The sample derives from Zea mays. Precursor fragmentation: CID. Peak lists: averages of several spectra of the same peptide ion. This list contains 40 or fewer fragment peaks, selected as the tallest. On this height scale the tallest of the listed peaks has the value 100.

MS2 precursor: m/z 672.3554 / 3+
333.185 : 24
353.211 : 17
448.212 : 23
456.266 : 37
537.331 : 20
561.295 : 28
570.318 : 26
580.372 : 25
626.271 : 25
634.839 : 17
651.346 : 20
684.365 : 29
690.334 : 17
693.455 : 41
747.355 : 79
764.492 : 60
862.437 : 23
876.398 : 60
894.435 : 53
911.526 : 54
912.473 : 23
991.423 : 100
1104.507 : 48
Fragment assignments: y2 333.185 | internal PLAA 353.211 | y3 448.212 | b9(2+) 456.266 | internal PLAALA 537.331 | y4 561.295 | b11(2+) 570.318 | b6 580.372 | y10(2+) 626.271 | b12(2+) 634.839 | y5 690.334 | b7 693.455 | y6 747.355 | b8 764.492 | y16-CH4SO(2+) 862.437 | y7 876.398 | y16(2+) 894.435 | b9 911.526 | y8 991.423 | y9 1104.507
Peptide: VKPLAALAM(+15.99)IDEGELDWK
How sure: secure, 99%
Runners-up: none close
PTMs: oxidation on M9
Elemental formula: C91H147N21O28S
Calculated monoisotopic mass: 2014.0445 Da
Explained intensity: 92%
Order not shown by the fragments: V1-K2, P3-A6, W17-K18